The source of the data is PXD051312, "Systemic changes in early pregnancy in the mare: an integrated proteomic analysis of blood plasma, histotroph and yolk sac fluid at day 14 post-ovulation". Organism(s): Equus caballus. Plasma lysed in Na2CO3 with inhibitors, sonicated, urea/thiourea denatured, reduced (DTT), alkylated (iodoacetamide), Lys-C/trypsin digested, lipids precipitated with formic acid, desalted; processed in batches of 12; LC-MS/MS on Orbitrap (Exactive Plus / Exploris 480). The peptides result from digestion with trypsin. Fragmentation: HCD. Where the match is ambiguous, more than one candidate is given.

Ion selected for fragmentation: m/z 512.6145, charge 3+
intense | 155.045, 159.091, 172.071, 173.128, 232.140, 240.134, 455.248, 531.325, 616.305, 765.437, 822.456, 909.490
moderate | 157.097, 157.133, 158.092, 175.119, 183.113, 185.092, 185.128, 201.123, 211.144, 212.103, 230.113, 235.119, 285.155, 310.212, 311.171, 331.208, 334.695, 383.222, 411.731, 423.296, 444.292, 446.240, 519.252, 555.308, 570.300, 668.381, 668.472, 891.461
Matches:
#1 GNLAASLSGPHSIVGR - 99%
Modified residues: none | Chemical formula: C65H110N22O21 | Mass error: +0.1 ppm | Matched intensity: 75% | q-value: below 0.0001 | From protein: Superoxide dismutase [Cu-Zn] (SOD3, A0A9L0SUY6) | Position in protein: 217-232 | Protein's organism: Equus caballus | Precursor neutral mass: 1534.822 Da | Residues whose order the peaks leave open: G1-N2, S6-L7
Matched peaks:
b2-NH3+ 155.045
int. VG 157.097
int. LA-CO 157.133
y1-NH3+ 158.092
b2+ 172.071
int. SL-CO 173.128
y1+ 175.119
int. SL-H2O 183.113
int. LA 185.128
int. SL 201.123
int. AAS-H2O 212.103
int. AAS 230.113
y2+ 232.140
int. PH 235.119
b3+ 285.155
y3+ 331.208
y6++ 334.695
y7++ 383.222
y8++ 411.731
y4+ 444.292
y9-H2O++ 446.240
y9++ 455.248
y5+ 531.325
y11++ 555.308
y6+ 668.381
y7+ 765.437
y8+ 822.456
y9+ 909.490